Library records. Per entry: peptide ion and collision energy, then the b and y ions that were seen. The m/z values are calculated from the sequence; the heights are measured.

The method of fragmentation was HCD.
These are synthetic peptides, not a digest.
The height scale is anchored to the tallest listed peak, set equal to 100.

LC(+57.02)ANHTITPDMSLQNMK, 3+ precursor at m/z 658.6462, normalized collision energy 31
147.113/20 (y1)
274.122/28 (b2)
278.153/17 (y2)
298.634/9 (b5²⁺)
317.173/3 (y5²⁺)
345.159/2 (b3)
349.158/40 (b6²⁺)
360.689/2 (y6²⁺)
392.196/50 (y3)
405.700/9 (b7²⁺)
426.209/3 (y7²⁺)
456.224/12 (b8²⁺)
459.202/3 (b4)
504.750/2 (b9²⁺)
520.255/46 (y4)
532.249/98 (y9²⁺)
562.264/6 (b10²⁺)
582.773/17 (y10²⁺)
596.261/27 (b5)
627.784/1 (b11²⁺)
633.339/50 (y5)
639.315/1 (y11²⁺)
671.300/3 (b12²⁺)
697.309/64 (b6)
720.371/95 (y6)
758.368/5 (y13²⁺)
810.393/43 (b7)
815.390/1 (y14²⁺)
850.908/7 (y15²⁺)
851.411/79 (y7)
911.440/45 (b8)
930.924/13 (y16²⁺)
966.438/63 (y8)
1063.491/100 (y9)
1123.520/17 (b10)
1164.539/21 (y10)
1254.561/2 (b11)
1277.623/6 (y11)
1341.593/2 (b12)
1378.671/5 (y12)

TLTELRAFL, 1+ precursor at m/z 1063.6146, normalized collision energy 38
215.139/100 (b2)
279.170/9 (y2)
316.187/47 (b3)
445.229/48 (b4)
506.309/63 (y4)
558.313/15 (b5)
619.393/97 (y5)
714.414/64 (b6)
748.435/10 (y6)
785.452/9 (b7)
849.483/11 (y7)
932.520/14 (b8)
962.567/8 (y8)

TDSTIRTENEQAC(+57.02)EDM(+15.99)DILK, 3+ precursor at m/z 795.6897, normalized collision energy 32
147.113/38 (y1)
187.144/3 (y3²⁺)
217.082/100 (b2)
260.197/41 (y2)
304.114/13 (b3)
373.281/20 (y3)
405.162/6 (b4)
488.308/13 (y4)
518.246/3 (b5)
520.225/32 (y8²⁺)
555.744/5 (y9²⁺)
574.265/26 (b10²⁺)
635.343/29 (y5)
638.294/12 (b11²⁺)
673.813/16 (b12²⁺)
674.347/29 (b6)
750.370/50 (y6)
775.394/11 (b7)
879.413/64 (y7)
904.437/45 (b8)
934.412/13 (y15²⁺)
990.954/11 (y16²⁺)
1018.480/48 (b9)
1039.443/100 (y8)
1041.478/18 (y17²⁺)
1084.994/38 (y18²⁺)
1110.481/92 (y9)
1142.507/8 (y19²⁺)
1147.523/77 (b10)
1238.539/9 (y10)
1275.581/29 (b11)
1346.618/27 (b12)